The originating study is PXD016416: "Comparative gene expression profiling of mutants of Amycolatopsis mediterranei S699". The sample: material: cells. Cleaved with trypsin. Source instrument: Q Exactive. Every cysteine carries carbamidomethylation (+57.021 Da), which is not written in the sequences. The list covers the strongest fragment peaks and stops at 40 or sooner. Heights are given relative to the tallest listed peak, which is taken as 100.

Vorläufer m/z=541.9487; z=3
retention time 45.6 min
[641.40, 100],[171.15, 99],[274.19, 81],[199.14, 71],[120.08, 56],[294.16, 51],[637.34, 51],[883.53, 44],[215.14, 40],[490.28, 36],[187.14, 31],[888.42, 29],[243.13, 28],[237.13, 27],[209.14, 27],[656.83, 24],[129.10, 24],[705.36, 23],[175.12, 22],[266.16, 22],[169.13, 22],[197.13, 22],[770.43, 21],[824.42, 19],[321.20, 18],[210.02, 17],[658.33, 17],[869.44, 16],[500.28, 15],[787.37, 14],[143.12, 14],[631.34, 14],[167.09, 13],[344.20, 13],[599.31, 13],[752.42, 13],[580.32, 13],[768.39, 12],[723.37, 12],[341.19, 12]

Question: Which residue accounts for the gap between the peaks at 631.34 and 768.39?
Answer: The step is 137.05; histidine (H) has residue mass 137.06 and matches it.

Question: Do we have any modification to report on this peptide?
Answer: None to report.

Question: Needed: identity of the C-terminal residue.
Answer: The residue is arginine (R).

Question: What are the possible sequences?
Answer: LTPDGGTLTHEIDVR
Chance of being right: 0.99

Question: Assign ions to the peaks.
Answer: 175.12 [y1+]; 187.14 [a2+]; 197.13 [b2-H2O+]; 215.14 [b2+]; 274.19 [y2+]; 599.31 [y11++]; 631.34 [y5+]; 656.83 [y12++]; 705.36 [y13++]; 768.39 [y6+]; 869.44 [y7+]

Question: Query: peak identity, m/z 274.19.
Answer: The peak at m/z 274.19 is y2+: the last 2 residues (VR), charge 1+.